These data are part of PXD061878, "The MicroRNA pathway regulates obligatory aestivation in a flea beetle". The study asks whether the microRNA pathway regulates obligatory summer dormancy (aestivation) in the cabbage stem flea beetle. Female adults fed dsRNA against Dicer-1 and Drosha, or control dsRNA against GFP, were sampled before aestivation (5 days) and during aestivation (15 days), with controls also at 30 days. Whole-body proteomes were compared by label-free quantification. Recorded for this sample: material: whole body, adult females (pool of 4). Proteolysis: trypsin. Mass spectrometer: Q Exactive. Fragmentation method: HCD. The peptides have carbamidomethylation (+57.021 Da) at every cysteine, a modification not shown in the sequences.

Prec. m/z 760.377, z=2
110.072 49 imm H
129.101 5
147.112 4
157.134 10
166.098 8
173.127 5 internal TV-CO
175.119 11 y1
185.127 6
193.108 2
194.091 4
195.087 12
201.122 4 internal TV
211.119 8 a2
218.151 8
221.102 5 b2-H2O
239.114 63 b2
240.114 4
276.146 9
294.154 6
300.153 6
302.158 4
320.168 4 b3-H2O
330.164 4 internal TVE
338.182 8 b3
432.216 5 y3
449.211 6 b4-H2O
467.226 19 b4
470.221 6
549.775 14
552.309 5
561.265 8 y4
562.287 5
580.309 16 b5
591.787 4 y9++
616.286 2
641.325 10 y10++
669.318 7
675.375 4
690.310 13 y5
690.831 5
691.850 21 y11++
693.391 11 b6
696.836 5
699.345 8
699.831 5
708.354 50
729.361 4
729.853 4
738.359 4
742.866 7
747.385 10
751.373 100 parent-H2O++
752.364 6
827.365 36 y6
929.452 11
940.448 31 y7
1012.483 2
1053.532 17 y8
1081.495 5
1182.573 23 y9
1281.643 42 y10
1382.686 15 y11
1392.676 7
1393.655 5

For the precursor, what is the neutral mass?
The neutral mass is 1518.739 Da, from (m/z − 1.00728) × 2.

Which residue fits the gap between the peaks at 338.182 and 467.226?
Observed difference: 129.044. Matching residue: glutamate (E). Residue mass: 129.043.

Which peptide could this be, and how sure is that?
HTVEILHEEQER
How sure: 0.99

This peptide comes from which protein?
Paramyosin (PSYICH_LOCUS13448, A0A9P0GES1), residues 693 to 704.